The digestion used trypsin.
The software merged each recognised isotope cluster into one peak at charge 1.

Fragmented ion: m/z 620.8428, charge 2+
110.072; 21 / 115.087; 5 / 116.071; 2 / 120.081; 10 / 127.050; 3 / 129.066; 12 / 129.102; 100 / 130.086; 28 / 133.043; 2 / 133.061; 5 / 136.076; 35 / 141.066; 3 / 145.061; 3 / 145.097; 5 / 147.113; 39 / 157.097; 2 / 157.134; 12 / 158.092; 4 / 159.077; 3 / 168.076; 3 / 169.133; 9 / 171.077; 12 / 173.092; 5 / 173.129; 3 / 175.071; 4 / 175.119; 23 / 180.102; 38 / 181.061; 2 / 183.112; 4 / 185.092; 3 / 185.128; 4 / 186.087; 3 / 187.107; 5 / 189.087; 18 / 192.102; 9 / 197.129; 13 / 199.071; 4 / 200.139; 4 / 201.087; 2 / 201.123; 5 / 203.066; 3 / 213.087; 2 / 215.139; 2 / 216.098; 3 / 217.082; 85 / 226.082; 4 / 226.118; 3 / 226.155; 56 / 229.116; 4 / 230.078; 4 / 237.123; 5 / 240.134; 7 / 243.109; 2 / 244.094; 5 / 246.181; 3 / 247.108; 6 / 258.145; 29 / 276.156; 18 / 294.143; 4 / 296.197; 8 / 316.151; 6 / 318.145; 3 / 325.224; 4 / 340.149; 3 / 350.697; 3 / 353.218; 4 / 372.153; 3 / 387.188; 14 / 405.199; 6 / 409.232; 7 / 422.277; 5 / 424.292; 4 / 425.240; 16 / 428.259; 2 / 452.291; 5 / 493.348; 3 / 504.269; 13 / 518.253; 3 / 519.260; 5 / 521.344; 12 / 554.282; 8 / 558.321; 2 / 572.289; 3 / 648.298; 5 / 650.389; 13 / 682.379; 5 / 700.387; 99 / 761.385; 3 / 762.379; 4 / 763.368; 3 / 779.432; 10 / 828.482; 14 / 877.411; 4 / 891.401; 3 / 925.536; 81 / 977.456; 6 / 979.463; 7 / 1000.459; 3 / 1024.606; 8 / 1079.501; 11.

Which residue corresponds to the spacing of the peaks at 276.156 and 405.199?
Difference 129.043, in line with glutamate (E) (residue mass 129.043).

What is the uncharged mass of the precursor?
In daltons, 1239.671, from (m/z − 1.00728) × 2.

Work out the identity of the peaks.
147.11 (y1 +K), 276.16 (y2 +E), 405.20 (y3 +E), 504.27 (y4 +V), 700.39 (y6 +PV), 350.70 (y6^2), 828.48 (y7 +K), 925.54 (y8 +P), 1024.61 (y9 +V), 217.08 (b2 +TD), 316.15 (b3 +V), 129.10 (y1-H2O), 130.09 (y1-NH3), 258.15 (y2-H2O), 387.19 (y3-H2O), 682.38 (y6-H2O), 199.07 (b2-H2O), 189.09 (a2), 169.13 (internal VP-CO), 197.13 (internal VP), 201.12 (internal VE-CO), 226.16 (internal PK), 229.12 (internal VE), 296.20 (internal PVV), 325.22 (internal VPK), 422.28 (internal VPKP), 424.29 (internal KPVV), 425.24 (internal PVVE), 521.34 (internal PKPVV), 554.28 (internal PVVEE), 650.39 (internal PKPVVE)

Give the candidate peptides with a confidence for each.
- TDVPKPVVEEK	very high

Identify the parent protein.
Egalitarian protein homolog (LOC118275159, A0A2H1W5M0, Spodoptera frugiperda), residues 277 to 287.

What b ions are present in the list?
b2 and b3.